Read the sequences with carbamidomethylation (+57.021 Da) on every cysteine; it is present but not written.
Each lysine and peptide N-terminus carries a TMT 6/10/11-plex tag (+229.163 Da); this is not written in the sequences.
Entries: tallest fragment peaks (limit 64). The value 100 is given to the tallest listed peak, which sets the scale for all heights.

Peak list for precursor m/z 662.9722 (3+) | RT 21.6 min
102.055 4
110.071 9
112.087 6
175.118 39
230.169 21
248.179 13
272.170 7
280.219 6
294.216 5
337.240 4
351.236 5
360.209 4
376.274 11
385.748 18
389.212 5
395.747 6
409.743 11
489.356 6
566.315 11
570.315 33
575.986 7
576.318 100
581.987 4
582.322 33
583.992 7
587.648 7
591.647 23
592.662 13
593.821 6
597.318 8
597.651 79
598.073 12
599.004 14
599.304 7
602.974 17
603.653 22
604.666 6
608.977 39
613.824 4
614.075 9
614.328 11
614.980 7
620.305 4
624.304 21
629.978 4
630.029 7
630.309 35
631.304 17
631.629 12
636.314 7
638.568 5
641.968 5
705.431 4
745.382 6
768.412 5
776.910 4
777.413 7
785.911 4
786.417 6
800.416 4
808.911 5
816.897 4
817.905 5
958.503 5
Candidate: KNS(ph)M(ox)ES(ph)ISSVDR (confidence 0.30); alternatively KNS(ph)M(ox)ESISS(ph)VDR (confidence 0.30); alternatively KNS(ph)M(ox)ESIS(ph)SVDR (confidence 0.30)
Positional isomers that this scan does not fully resolve.
Peaks accounted for for the leading candidate:
imm(E): 102.055
imm(R-NH3): 112.087
y1: 175.118
cleaved tag: 230.169
b1^2+: 294.216
b2^2+: 351.236
b3-H3PO4^2+: 385.748
y3: 389.212
p-H3PO4^3+: 630.309
y7-H3PO4: 745.382

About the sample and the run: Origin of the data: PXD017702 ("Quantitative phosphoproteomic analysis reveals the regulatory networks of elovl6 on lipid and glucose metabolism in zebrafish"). The sample comes from Danio rerio. Digested with trypsin. Acquisition details: instrument Q Exactive Plus, fragmentation HCD.